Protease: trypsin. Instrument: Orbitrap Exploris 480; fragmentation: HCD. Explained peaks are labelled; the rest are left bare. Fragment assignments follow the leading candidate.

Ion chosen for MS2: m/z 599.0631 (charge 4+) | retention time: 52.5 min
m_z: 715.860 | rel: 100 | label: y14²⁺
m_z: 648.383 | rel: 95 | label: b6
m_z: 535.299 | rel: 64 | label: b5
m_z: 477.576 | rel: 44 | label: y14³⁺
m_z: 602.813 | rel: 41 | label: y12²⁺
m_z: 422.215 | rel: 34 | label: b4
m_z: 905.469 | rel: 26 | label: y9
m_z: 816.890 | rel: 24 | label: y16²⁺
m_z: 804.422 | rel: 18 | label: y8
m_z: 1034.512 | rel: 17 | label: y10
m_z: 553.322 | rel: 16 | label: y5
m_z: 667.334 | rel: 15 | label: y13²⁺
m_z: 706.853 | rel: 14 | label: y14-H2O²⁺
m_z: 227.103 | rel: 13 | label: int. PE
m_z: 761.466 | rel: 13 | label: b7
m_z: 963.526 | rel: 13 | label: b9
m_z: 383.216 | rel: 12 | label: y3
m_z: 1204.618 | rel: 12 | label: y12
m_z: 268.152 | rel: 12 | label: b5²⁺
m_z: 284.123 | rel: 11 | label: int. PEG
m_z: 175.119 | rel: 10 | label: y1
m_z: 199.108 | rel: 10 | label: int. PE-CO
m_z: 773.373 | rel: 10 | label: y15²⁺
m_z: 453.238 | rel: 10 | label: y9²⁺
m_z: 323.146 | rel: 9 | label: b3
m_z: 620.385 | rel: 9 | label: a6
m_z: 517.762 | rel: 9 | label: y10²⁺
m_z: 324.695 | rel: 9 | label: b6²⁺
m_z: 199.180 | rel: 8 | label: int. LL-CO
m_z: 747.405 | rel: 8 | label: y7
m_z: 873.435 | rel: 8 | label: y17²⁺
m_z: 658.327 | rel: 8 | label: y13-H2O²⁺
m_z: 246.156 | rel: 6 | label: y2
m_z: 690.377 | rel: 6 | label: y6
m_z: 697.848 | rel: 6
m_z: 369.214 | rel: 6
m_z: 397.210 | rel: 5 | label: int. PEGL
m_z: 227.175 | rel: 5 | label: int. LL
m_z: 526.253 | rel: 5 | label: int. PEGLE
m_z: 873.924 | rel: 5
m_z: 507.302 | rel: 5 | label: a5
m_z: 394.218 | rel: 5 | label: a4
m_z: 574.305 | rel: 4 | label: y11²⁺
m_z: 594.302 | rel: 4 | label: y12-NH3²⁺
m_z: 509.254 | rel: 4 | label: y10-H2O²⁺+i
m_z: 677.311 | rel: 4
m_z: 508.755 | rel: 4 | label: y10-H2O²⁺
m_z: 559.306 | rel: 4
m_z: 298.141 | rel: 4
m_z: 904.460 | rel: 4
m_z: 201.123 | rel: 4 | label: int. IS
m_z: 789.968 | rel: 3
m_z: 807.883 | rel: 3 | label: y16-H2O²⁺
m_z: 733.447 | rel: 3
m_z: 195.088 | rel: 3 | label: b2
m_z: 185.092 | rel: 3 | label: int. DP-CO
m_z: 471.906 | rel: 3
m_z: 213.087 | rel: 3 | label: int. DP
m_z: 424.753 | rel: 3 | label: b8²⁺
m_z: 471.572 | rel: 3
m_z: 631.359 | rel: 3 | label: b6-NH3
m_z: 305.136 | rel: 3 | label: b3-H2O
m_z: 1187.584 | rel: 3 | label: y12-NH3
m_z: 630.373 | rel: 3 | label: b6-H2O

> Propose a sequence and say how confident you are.
HGQVLLISDPEGLETGGHGIHAR
Estimated confidence: very high